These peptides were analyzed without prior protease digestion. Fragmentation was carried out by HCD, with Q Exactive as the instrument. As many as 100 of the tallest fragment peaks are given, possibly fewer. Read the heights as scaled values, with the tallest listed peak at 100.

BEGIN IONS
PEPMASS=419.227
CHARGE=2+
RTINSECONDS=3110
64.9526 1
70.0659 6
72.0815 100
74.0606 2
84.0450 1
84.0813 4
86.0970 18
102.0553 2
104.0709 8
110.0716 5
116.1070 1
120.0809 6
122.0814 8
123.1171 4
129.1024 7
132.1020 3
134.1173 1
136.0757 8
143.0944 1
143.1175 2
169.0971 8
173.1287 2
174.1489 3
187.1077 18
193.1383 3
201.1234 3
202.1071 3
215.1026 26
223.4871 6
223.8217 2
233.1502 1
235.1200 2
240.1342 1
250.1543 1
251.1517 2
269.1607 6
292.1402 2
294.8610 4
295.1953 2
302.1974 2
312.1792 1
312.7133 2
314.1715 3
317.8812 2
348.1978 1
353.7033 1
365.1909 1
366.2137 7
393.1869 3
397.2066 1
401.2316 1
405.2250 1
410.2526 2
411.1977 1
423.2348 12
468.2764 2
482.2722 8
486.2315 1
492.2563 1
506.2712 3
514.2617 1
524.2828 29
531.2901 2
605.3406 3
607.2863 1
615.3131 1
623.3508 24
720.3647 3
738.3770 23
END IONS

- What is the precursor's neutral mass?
  836.439 Da, i.e. (m/z − 1.00728) × 2.

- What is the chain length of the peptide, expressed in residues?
  8 residues long.

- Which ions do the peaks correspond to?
  imm V = 72.0815, y5 = 524.2828, b2 = 215.1026, y6 = 623.3508, y7 = 738.3770, imm L/I = 86.0970, a2 = 187.1077, y4 = 423.2348, y3 = 366.2137, y2 = 269.1607, imm P = 70.0659, imm H = 110.0716, y5-H2O = 506.2712, b3 = 314.1715, y7-H2O = 720.3647, internal VT = 201.1234, internal TGPH = 393.1869, y6-H2O = 605.3406, y1 = 132.1020, internal PH = 235.1200, internal GPH = 292.1402, imm T = 74.0606, internal VT-CO = 173.1287, y2-H2O = 251.1517, y6++ = 312.1792, y4-H2O = 405.2250, b4-H2O = 397.2066

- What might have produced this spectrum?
  VDVTGPHL (confidence 0.99)

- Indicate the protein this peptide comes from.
  Proteasome subunit beta type-7 (PSMB7, Q99436), residues 146 to 153.